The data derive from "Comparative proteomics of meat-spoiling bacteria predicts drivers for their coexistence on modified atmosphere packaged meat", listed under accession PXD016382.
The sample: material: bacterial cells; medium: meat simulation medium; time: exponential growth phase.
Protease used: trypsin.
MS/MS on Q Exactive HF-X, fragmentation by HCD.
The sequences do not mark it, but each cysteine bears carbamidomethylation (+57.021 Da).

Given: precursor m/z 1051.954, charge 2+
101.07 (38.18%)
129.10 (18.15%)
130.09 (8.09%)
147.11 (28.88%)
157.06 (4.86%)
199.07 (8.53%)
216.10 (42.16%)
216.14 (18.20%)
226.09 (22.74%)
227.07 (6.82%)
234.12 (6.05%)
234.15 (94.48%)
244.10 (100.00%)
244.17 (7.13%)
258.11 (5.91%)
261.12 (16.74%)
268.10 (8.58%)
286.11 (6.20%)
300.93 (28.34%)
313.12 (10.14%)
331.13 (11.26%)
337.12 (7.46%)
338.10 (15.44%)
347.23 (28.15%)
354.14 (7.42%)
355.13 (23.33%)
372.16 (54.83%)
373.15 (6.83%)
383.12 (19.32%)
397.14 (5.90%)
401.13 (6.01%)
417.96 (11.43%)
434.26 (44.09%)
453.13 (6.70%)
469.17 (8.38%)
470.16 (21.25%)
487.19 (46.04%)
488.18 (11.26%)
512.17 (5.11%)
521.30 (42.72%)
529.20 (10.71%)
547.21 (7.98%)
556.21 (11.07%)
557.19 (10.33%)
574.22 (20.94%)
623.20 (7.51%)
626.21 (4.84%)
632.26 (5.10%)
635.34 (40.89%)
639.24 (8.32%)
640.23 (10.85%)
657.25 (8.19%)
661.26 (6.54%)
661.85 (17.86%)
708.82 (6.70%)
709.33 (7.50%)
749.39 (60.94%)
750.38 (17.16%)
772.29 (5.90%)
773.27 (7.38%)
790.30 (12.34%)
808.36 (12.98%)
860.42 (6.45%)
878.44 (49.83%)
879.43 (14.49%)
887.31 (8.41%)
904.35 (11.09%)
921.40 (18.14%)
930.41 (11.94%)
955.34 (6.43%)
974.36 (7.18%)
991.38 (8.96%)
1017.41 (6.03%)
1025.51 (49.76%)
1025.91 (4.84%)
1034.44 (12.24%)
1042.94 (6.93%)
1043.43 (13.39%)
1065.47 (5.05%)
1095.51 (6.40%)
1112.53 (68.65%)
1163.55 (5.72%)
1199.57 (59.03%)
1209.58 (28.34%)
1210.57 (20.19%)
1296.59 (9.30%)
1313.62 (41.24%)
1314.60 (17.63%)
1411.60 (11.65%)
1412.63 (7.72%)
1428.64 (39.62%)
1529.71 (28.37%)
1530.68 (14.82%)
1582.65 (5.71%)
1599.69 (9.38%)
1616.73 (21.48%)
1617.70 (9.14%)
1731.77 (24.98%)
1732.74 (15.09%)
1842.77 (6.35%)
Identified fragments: 147.11 [y1], 234.15 [y2], 347.23 [y3], 434.26 [y4], 521.30 [y5], 635.34 [y6], 749.39 [y7], 878.44 [y8], 1025.51 [y9], 1112.53 [y10], 1199.57 [y11], 1313.62 [y12], 1428.64 [y13], 1616.73 [y15], 930.41 [y17²⁺], 244.10 [b2], 372.16 [b3], 487.19 [b4], 574.22 [b5], 790.30 [b7], 991.38 [b9], 129.10 [y1-H2O], 130.09 [y1-NH3], 216.14 [y2-H2O], 860.42 [y8-H2O], 1095.51 [y10-NH3], 1296.59 [y12-NH3], 1599.69 [y15-NH3], 921.40 [y17-H2O²⁺], 226.09 [b2-H2O], 227.07 [b2-NH3], 354.14 [b3-H2O], 355.13 [b3-NH3], 469.17 [b4-H2O], 470.16 [b4-NH3], 556.21 [b5-H2O], 557.19 [b5-NH3], 657.25 [b6-H2O], 772.29 [b7-H2O], 773.27 [b7-NH3], 887.31 [b8-NH3], 974.36 [b9-NH3], 216.10 [a2], 258.11 [int. EQ], 313.12 [int. QDS-H2O], 331.13 [int. QDS], 101.07 [imm. Q]
Best match: NEQDSTDNSSFENNSSISK
Estimated confidence: confident
Elemental formula: C82H127N25O40
Bond coverage: 17 of 18
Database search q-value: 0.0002
Protein's organism: Carnobacterium maltaromaticum
Measured neutral mass: 2101.893 Da
Residues the ladder does not order: N1-E2